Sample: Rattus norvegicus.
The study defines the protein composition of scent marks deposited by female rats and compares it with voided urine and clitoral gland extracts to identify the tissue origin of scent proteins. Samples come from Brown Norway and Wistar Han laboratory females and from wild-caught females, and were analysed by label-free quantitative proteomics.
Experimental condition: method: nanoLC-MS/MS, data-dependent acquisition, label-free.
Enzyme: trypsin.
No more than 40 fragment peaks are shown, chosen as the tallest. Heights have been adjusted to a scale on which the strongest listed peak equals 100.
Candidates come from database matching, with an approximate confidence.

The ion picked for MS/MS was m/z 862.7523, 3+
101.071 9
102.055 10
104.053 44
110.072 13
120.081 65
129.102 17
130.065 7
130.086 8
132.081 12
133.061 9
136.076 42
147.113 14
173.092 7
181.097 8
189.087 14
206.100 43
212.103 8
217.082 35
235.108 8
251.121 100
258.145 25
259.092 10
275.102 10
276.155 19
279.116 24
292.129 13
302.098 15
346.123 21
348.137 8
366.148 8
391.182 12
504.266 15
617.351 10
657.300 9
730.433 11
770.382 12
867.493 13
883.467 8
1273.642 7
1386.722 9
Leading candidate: MFSEEYQTALLENYHLILDEK (very strong, 99%)
Mods: none | Monoisotopic mass: 2585.2360 Da | Mass error: -0.3 ppm | Matched intensity: 81% | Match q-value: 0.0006 | Protein's organism: Rattus norvegicus
Identified fragments:
101.071 9 imm(Q)
102.055 10 imm(E)
104.053 44 imm(M)
110.072 13 imm(H)
120.081 65 imm(F)
129.102 17 y1-H2O
130.065 7 ?
130.086 8 y1-NH3
132.081 12 ?
133.061 9 ?
136.076 42 imm(Y)
147.113 14 y1
173.092 7 internal TA
181.097 8 ?
189.087 14 internal SE-CO
206.100 43 ?
212.103 8 ?
217.082 35 internal SE
235.108 8 internal FS
251.121 100 a2
258.145 25 y2-H2O
259.092 10 internal EE
275.102 10 ?
276.155 19 y2
279.116 24 b2
292.129 13 internal YQ
302.098 15 ?
346.123 21 internal SEE
348.137 8 b3-H2O
366.148 8 b3
391.182 12 y3
504.266 15 y4
617.351 10 y5
657.300 9 ?
730.433 11 y6
770.382 12 ?
867.493 13 y7
883.467 8 ?
1273.642 7 y10
1386.722 9 y11